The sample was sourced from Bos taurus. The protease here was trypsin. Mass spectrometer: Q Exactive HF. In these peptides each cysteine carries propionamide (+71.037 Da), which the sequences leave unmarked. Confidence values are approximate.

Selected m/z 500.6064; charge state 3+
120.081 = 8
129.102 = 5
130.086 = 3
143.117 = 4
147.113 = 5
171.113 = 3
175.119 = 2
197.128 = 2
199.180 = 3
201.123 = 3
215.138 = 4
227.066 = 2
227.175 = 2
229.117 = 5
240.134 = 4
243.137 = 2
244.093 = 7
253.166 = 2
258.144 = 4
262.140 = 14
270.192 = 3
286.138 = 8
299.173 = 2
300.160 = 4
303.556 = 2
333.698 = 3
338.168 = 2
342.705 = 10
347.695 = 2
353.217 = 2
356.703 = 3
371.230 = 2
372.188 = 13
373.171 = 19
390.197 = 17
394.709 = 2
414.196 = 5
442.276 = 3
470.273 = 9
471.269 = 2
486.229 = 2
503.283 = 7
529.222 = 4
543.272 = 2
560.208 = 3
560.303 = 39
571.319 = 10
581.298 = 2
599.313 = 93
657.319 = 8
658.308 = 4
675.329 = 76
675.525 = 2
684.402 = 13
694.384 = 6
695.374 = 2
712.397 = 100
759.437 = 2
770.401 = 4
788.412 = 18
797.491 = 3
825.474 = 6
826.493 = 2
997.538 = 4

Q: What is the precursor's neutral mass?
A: 1498.797 Da, found by subtracting 1.00728 from the m/z and multiplying the difference by 3.

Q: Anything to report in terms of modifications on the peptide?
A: None to report.

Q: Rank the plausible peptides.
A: IRAEELLDGIQDK - very high, 99%

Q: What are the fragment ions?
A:
129.102 → y1-H2O
130.086 → y1-NH3
143.117 → int(GI-CO)
147.113 → y1
171.113 → int(GI)
199.180 → int(LL-CO)
201.123 → int(LD-CO)
227.175 → int(LL)
229.117 → int(LD)
243.137 → y4-H2O++
244.093 → int(QD)
253.166 → b2-NH3
262.140 → y2
270.192 → b2
286.138 → int(LDG)
299.173 → int(GIQ)
300.160 → b5++
338.168 → y6++
347.695 → b6-H2O++
356.703 → b6++
372.188 → y3-H2O
373.171 → y3-NH3
390.197 → y3
394.709 → y7++
414.196 → int(DGIQ)
442.276 → a4
470.273 → b4
486.229 → int(RAEE)
503.283 → y4
543.272 → y5-NH3
560.303 → y5
571.319 → a5
581.298 → b5-H2O
599.313 → b5
657.319 → y6-H2O
658.308 → y6-NH3
675.329 → y6
684.402 → a6
694.384 → b6-H2O
695.374 → b6-NH3
712.397 → b6
770.401 → y7-H2O
788.412 → y7
797.491 → a7
825.474 → b7
997.538 → b9